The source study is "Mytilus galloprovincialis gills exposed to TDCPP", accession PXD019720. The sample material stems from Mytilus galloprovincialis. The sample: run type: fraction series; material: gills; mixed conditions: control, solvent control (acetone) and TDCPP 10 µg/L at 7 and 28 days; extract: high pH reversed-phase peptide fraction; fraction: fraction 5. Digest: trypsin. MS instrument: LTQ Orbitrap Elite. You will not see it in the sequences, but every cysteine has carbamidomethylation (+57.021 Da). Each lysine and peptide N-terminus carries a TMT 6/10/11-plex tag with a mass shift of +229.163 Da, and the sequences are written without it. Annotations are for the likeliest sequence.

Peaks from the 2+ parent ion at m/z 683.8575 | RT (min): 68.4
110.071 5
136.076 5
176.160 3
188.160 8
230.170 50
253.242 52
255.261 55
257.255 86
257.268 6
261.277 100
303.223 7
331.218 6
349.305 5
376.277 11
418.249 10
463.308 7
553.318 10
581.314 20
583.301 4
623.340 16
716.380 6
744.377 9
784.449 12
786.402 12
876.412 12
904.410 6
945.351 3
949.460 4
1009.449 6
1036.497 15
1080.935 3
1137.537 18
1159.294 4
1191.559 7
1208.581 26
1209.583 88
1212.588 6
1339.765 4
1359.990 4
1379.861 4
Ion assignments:
* 376.277 = y1
* 463.308 = y2
* 623.340 = y3
* 786.402 = y4
* 949.460 = y5
* 1036.497 = y6
* 331.218 = b1
* 418.249 = b2
* 581.314 = b3
* 744.377 = b4
* 904.410 = b5
* 303.223 = a1
* 553.318 = a3
* 716.380 = a4
* 876.412 = a5
* 136.076 = immonium Y
* 230.170 = tag ion
Best candidate: TSYYCSK (99%)
Modified residues: only the fixed ones
Formula: C55[13C]8H97N11[15N]2O18S
Calculated mass: 1365.7004 Da
Precursor error: +0.0 ppm
Matched intensity: 29%
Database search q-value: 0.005
Observed mass: 1365.700 Da
Peptide ends: one end was not made by the enzyme